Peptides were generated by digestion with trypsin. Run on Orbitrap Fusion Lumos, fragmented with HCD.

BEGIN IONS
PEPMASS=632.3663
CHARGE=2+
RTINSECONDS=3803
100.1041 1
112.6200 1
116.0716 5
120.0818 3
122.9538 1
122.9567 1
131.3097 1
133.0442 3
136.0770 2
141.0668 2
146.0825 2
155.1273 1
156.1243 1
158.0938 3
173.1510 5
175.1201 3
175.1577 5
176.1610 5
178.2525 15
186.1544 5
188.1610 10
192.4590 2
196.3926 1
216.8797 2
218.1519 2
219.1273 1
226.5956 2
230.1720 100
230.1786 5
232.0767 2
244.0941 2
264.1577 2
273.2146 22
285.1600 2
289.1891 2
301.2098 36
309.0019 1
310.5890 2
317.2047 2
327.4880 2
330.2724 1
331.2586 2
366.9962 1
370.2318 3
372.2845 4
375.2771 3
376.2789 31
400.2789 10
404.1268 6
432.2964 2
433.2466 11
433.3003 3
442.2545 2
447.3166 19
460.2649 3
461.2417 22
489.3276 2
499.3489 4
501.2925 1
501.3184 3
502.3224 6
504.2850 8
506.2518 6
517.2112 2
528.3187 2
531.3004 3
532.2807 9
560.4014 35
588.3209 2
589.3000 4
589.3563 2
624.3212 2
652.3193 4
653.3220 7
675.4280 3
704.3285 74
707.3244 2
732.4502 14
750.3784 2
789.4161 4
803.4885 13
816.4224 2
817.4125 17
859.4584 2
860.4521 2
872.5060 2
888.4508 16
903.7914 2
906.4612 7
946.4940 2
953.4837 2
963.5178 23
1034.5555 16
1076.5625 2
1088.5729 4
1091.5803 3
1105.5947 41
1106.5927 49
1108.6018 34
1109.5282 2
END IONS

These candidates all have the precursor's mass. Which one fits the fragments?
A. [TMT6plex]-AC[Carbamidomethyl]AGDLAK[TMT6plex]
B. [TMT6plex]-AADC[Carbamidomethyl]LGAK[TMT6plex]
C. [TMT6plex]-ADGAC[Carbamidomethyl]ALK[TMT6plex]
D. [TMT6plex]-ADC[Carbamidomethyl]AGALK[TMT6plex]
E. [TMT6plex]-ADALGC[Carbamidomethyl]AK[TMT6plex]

A; [TMT6plex]-AC[Carbamidomethyl]AGDLAK[TMT6plex].

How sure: confident, 99%
Annotated peaks:
immonium C(cam)	133.0442
intact tag	230.1720
internal C[Carbamidomethyl]A	232.0767
internal AGD	244.0941
a1	273.2146
b1	301.2098
y1	376.2789
internal C[Carbamidomethyl]AGD	404.1268
a2	433.2466
y2	447.3166
b2	461.2417
a3	504.2850
b3	532.2807
y3	560.4014
b4	589.3000
y4	675.4280
b5	704.3285
y5	732.4502
a6	789.4161
y6	803.4885
b6	817.4125
a7	860.4521
b7	888.4508
y7-NH3	946.4940
y7	963.5178